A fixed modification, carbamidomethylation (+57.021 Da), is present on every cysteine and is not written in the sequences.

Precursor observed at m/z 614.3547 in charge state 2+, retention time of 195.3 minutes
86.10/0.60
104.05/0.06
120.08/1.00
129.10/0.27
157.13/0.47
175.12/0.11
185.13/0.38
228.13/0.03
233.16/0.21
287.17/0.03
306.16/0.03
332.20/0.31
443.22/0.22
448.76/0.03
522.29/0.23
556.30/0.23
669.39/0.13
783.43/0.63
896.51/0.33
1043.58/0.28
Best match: ALFINLLHMR
Confidence in the match: near certain, 99%
PTMs: none
Mass error: -0.8 ppm
Explained intensity: 91%
Bonds covered: 8 of 9
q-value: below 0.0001
Protein match: Chromosome partitioning protein ParA (PP_0693, Q88Q05)
Position in protein: 184-193
Protein's organism: Pseudomonas putida
Neutral mass: 1226.695 Da
Stretches of unproven order: A1-L2
Peak assignments:
immonium L/I	86.10
immonium M	104.05
immonium F	120.08
a2	157.13
y1	175.12
b2	185.13
internal IN	228.13
y2	306.16
b3	332.20
y3	443.22
y7^2+	448.76
y8^2+	522.29
y4	556.30
y5	669.39
y6	783.43
y7	896.51
y8	1043.58

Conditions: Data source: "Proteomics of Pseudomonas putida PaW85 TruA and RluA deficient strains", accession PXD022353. Organism of origin: Pseudomonas putida KT2440. Sample details: strain: PaW85 (KT2440 isogenic); material: whole cells; genotype: truA deletion; medium: M9 glucose + casamino acids; time: mid-log phase. Proteolytic enzyme: trypsin. The measurements were made on LTQ Orbitrap XL.